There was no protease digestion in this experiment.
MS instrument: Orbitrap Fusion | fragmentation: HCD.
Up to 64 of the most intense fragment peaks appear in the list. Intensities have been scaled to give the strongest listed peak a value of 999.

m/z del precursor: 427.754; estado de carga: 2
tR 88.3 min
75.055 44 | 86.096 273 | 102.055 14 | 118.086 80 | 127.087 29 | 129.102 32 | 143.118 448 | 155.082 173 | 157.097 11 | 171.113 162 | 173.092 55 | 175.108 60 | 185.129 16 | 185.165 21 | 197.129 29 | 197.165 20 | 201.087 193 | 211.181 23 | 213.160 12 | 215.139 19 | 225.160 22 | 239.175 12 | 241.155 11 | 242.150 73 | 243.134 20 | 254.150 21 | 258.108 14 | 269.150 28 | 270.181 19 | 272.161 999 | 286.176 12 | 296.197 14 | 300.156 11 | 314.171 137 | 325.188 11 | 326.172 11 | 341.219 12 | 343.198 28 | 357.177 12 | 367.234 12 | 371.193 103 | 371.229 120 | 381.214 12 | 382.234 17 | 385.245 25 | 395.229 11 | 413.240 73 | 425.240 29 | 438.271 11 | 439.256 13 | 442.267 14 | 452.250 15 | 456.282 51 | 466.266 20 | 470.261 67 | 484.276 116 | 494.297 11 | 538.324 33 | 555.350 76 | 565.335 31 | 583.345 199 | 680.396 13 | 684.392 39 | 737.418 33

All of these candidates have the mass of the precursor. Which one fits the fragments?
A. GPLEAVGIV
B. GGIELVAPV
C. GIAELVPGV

C, which is GIAELVPGV.

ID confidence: 0.99
Matched peaks: 86.096 (immonium L/I), 102.055 (immonium E), 118.086 (y1), 127.087 (PG-28 internal), 143.118 (a2), 155.082 (PG internal), 157.097 (y2-18), 171.113 (b2), 173.092 (AE-28 internal), 175.108 (y2), 185.129 (IA internal), 185.165 (LV-28 internal), 197.129 (VP internal), 201.087 (AE internal), 213.160 (LV internal), 215.139 (EL-28 internal), 242.150 (b3), 243.134 (EL internal), 254.150 (y3-18), 272.161 (y3), 314.171 (IAE internal), 343.198 (a4), 367.234 (LVPG internal), 371.193 (b4), 371.229 (y4), 413.240 (AELV internal), 439.256 (ELVP internal), 456.282 (a5), 466.266 (b5-18), 484.276 (b5), 555.350 (a6), 565.335 (b6-18), 583.345 (b6), 680.396 (b7), 684.392 (y7), 737.418 (b8)